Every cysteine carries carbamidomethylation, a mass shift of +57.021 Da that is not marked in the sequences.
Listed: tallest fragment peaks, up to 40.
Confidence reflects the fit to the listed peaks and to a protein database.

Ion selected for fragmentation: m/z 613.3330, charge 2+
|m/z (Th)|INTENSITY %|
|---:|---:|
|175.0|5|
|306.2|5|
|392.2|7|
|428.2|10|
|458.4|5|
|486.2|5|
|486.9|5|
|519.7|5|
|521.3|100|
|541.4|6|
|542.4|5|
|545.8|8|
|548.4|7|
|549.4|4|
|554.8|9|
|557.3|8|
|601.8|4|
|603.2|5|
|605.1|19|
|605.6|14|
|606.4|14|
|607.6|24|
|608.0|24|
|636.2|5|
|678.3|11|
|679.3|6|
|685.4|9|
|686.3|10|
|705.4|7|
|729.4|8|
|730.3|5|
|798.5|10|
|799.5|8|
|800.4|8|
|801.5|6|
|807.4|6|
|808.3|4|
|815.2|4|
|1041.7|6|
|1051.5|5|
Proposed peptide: LAAGDLHELMR (high)
Mods: none; Theoretical neutral mass: 1224.6285 Da; Precursor error: +18.7 ppm; Cleavages seen: 7 of 10; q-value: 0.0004; Species: Desulfococcus multivorans; Measured neutral mass: 1224.651 Da; Residues whose order the peaks leave open: L1-A2, A3-D5
Identified fragments: [(175.0, "y1"), (306.2, "y2"), (548.4, "y4"), (685.4, "y5"), (798.5, "y6"), (1041.7, "y9"), (521.3, "y9²⁺"), (428.2, "b5"), (541.4, "b6"), (678.3, "b7"), (807.4, "b8"), (1051.5, "b10"), (605.1, "p-NH3²⁺"), (679.3, "b7 13C")]

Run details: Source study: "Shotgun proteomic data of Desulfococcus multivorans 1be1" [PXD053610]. organism=Desulfococcus multivorans DSM 2059. The sample: strain: 1be1 (DSM 2059); material: cells; extract: whole-cell lysate, tryptic digest (soluble proteins, shotgun). The digestion used trypsin. Recorded on Bruker Daltonics amaZon series. Expect fragment mass errors of up to 0.5 m/z.